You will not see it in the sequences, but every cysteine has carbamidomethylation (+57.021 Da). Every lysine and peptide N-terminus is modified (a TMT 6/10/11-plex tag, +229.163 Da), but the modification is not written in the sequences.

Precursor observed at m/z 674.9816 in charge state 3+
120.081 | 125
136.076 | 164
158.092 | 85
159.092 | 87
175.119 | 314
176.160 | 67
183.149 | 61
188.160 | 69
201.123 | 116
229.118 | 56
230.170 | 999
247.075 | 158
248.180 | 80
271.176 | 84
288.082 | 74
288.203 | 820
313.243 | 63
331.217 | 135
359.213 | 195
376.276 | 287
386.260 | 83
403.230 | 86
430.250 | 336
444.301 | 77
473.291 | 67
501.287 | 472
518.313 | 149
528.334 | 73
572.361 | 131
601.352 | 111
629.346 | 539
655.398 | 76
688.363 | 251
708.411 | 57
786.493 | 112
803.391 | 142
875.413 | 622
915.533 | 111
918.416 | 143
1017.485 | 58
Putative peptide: EAAQMDMVN[+0.9840]DGVEDLR
P(correct): 0.99
Elemental formula: C79[13C]4H136N21[15N]O32S2
Share of listed intensity explained: 76%
Bond coverage: 12 of 15
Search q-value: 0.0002
From protein: Glutathione S-transferase P 1 (Gstp1, P19157)
Residues: 86-101
Protein's organism: Mus musculus
Neutral mass: 2021.923 Da
Order not fixed by the main ion series: M5-D6, G11-E13
Annotated peaks: 175.119 y1 +R, 288.203 y2 +L, 403.230 y3 +D, 688.363 y6 +GVE, 803.391 y7 +D, 918.416 y8 +N[+0.9840], 1017.485 y9 +V, 359.213 b1 +E, 430.250 b2 +A, 501.287 b3 +A, 629.346 b4 +Q, 875.413 b6 +MD, 158.092 y1-17, 271.176 y2-17, 331.217 a1, 473.291 a3, 601.352 a4, 201.123 VE-28 internal, 229.118 VE internal, 247.075 MD internal, 288.082 N[+0.9840]DG internal, 230.170 tag ion

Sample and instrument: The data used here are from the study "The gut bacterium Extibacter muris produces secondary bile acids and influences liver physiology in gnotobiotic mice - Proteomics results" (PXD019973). The specimen is from Mus musculus. Sample conditions: material: liver. For digestion, trypsin was used. Which instrument? Q Exactive HF.